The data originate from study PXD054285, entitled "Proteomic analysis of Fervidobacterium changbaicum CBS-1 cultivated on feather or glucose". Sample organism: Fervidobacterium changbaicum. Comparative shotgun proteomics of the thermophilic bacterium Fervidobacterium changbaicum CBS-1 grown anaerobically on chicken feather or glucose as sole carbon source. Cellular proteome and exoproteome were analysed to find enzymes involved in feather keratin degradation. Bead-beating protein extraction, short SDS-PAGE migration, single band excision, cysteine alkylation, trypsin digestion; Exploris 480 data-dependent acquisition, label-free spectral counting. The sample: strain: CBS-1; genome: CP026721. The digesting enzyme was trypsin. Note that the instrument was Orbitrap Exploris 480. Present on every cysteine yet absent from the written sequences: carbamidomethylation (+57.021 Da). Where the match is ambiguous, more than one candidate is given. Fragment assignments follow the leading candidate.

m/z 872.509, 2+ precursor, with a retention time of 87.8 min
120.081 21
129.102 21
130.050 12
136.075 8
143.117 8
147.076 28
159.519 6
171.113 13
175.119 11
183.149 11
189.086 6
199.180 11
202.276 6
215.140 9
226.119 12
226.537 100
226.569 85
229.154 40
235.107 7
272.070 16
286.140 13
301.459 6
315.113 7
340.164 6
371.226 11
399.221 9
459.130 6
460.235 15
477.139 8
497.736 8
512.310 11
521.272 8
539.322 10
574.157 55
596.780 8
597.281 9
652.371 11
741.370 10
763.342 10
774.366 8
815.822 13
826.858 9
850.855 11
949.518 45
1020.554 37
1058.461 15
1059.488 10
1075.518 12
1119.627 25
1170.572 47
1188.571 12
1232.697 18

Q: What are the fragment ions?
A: {"143.12": "a2", "171.11": "b2", "175.12": "y1", "286.14": "b3", "371.23": "a4", "399.22": "b4", "512.31": "b5", "539.32": "y5", "949.52": "y9", "1020.55": "y10", "1119.63": "y11", "1232.70": "y12"}

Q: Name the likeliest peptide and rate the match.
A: GLDLILVAPNAQPPVAR
Match probability: 99%

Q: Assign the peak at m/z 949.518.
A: That peak, m/z 949.518, is y9: the last 9 residues (PNAQPPVAR), charge 1+.

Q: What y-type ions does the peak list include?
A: y1, y5, y9, y10, y11 and y12.